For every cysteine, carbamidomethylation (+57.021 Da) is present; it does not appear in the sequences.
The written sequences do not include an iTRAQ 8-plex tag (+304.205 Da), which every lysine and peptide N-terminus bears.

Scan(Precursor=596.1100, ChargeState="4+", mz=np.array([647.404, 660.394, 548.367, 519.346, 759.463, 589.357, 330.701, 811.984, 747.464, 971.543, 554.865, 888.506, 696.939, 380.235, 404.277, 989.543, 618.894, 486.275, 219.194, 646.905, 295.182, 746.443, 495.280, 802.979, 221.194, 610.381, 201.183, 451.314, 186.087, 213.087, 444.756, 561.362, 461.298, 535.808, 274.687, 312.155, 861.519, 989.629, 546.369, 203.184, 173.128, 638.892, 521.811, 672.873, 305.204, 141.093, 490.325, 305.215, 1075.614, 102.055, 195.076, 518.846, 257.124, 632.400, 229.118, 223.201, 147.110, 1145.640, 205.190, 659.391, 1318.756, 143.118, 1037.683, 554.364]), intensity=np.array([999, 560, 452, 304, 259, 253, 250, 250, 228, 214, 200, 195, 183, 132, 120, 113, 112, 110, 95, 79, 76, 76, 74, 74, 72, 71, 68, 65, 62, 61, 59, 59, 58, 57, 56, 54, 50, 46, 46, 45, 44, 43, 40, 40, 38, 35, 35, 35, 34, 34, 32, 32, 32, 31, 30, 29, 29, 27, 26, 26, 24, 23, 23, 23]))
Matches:
1) VGQAVETVGQAGKPK	99%
Modified residues: only the fixed ones; Molecular formula: C84[13C]21H181N28[15N]3O30; Explained intensity: 74%; Neutral mass: 2380.411 Da; Order not shown by the fragments: G12-K13
Identified fragments: {"451.31": "y1", "548.37": "y2", "274.69": "y2++", "1037.68": "y4", "519.35": "y4++", "554.87": "y5++", "618.89": "y6++", "647.40": "y7++", "696.94": "y8++", "747.46": "y9++", "811.98": "y10++", "861.52": "y11++", "404.28": "b1", "461.30": "b2", "589.36": "b3", "660.39": "b4", "759.46": "b5", "888.51": "b6", "989.54": "b7", "1145.64": "b9", "610.38": "y6-NH3++", "638.89": "y7-NH3++", "802.98": "y10-H2O++", "971.54": "b7-H2O", "561.36": "a3", "632.40": "a4", "186.09": "int(GQ)", "229.12": "int(VE)", "257.12": "int(GQA)", "490.33": "int(GK)", "102.06": "immonium E", "305.22": "cleaved tag"}

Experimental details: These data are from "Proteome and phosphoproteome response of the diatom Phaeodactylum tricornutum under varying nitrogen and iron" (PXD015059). The sample was obtained from Phaeodactylum tricornutum. Analysis was carried out on LTQ Orbitrap Velos.